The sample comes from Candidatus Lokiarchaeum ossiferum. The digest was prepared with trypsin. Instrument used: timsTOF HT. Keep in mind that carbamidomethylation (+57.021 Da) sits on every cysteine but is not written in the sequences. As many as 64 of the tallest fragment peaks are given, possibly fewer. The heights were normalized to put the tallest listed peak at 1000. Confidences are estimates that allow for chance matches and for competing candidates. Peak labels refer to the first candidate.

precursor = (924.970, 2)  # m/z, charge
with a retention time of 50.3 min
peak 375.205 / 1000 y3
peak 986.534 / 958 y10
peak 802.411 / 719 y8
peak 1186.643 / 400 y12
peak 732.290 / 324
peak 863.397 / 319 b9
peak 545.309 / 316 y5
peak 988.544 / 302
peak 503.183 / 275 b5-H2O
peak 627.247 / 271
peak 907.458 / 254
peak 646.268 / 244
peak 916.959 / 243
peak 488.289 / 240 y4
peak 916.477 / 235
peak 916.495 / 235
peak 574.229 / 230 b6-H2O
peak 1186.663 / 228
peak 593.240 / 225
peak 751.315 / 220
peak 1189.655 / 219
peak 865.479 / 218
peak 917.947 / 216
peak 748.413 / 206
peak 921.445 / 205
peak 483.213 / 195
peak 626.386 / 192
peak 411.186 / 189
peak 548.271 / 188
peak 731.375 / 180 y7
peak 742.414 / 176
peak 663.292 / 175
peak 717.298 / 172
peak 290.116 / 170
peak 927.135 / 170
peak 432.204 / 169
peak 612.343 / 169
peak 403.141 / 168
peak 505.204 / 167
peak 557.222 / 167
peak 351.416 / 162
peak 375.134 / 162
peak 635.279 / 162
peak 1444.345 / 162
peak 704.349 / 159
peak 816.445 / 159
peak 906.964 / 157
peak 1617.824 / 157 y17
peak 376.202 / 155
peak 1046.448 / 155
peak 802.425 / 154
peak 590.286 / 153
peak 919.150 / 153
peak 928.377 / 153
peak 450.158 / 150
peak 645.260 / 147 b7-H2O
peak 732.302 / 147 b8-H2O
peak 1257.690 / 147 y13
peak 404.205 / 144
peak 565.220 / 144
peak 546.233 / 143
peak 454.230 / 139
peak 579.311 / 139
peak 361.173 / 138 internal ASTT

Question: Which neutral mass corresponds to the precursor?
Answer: Neutral mass = 2 × (m/z − 1.00728) = 1847.925 Da.

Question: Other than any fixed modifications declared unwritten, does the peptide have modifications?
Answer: No, nothing to report.

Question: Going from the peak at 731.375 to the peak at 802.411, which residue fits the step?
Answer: Between the peaks lies a gap of 71.036, matching alanine (A), for which the residue mass is 71.037.

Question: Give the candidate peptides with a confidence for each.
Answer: CASTTAASLALADAGIPMK (prob. 99%)

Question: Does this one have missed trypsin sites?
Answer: Zero.